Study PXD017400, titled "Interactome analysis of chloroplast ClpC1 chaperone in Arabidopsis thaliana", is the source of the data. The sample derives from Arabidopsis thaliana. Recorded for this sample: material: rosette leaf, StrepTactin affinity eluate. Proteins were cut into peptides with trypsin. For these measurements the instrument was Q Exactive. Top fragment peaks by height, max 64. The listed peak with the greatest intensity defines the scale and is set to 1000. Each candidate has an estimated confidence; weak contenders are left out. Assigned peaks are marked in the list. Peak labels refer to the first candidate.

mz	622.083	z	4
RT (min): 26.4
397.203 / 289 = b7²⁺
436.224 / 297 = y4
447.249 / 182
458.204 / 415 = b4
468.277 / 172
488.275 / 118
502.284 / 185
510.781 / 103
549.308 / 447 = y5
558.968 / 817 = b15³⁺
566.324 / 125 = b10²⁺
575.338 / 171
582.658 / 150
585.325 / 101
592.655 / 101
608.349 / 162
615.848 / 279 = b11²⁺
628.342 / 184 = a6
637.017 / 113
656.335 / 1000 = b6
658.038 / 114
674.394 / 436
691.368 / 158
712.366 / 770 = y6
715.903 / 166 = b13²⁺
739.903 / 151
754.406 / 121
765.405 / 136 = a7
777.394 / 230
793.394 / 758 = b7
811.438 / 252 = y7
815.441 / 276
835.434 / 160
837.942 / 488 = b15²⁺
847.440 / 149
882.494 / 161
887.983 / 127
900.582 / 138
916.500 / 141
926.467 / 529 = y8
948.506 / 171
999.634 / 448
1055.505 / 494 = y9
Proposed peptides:
- RGEDVVHPLKVSLEDVYLGTMK, probability 99%
Modifications: none | Molecular formula: C110H181N29O34S | Theoretical neutral mass: 2484.3046 Da | Explained intensity: 62% | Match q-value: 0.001 | Measured neutral mass: 2484.303 Da